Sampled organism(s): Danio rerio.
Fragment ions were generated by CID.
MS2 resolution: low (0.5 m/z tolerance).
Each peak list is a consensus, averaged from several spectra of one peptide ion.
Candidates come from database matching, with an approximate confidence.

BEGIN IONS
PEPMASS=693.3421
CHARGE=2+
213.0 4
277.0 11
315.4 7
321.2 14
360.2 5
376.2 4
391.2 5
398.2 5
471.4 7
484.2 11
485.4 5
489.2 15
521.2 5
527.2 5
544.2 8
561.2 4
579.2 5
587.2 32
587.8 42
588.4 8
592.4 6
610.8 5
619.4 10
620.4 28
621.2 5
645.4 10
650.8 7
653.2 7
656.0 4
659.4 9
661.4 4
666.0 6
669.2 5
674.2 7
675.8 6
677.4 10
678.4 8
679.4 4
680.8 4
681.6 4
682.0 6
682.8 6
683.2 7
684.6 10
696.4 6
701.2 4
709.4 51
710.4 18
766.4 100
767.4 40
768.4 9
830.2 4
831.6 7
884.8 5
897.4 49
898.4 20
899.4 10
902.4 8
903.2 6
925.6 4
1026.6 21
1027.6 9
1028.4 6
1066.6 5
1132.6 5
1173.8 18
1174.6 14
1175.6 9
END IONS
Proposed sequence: VLFEMGPQYSSK
Reliability: firm, 99%
Explained intensity: 60%; Bonds covered: 7 of 11
Interpreted peaks:
766.4  y7
709.4  y6
897.4  y8
767.4  y7 isotope
587.2  y10++
620.4  b5
1026.6  y9
898.4  y8 isotope
710.4  y6 isotope
1173.8  y10
489.2  b4
321.2  y3
484.2  y4
677.4  b6
684.6  prec-H2O++
1027.6  y9 isotope
659.4  b6-H2O
902.4  b8
471.4  b4-H2O
592.4  a5
360.2  b3